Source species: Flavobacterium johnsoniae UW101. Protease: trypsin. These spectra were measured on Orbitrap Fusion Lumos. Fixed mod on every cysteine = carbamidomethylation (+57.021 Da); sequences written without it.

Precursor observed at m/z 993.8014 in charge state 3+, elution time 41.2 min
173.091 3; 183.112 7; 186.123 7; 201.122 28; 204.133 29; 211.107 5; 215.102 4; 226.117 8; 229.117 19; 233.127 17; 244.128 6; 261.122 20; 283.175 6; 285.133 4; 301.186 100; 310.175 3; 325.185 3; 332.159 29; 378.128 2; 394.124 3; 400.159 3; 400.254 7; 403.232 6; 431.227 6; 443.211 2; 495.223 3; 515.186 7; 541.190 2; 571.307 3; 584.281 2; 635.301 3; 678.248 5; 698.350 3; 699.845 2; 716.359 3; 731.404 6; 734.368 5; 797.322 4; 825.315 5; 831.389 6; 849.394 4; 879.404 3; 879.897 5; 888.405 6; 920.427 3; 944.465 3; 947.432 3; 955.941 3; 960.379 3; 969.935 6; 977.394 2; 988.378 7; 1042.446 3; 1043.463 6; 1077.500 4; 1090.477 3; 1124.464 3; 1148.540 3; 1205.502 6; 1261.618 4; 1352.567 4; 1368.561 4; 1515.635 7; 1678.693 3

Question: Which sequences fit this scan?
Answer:
1) EVVDKYDIDAIHFDDYFYPYAVPGK (99%)

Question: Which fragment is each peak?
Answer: 186.123 y(2)-18 | 201.122 a(2) | 204.133 y(2) | 211.107 b(2)-18 | 215.102 int. VD | 229.117 b(2) | 233.127 int. YP-28 | 244.128 int. DK | 261.122 int. YP | 283.175 y(3)-18 | 285.133 int. HF | 301.186 y(3) | 310.175 b(3)-18 | 325.185 int. AVPG | 332.159 int. PYA | 378.128 int. FDD | 394.124 int. DDY | 400.159 int. HFD | 400.254 y(4) | 431.227 int. PYAV | 443.211 b(4) | 495.223 int. YPYA | 515.186 int. HFDD | 541.190 int. FDDY | 571.307 b(5) | 699.845 b(12)^2+ | 716.359 b(6)-18 | 731.404 y(7) | 734.368 b(6) | 831.389 b(7)-18 | 849.394 b(7) | 879.404 b(15)-18^2+ | 879.897 b(15)-17^2+ | 888.405 b(15)^2+ | 944.465 b(8)-18 | 969.935 b(16)^2+ | 1043.463 b(17)^2+ | 1077.500 b(9) | 1148.540 b(10) | 1261.618 b(11)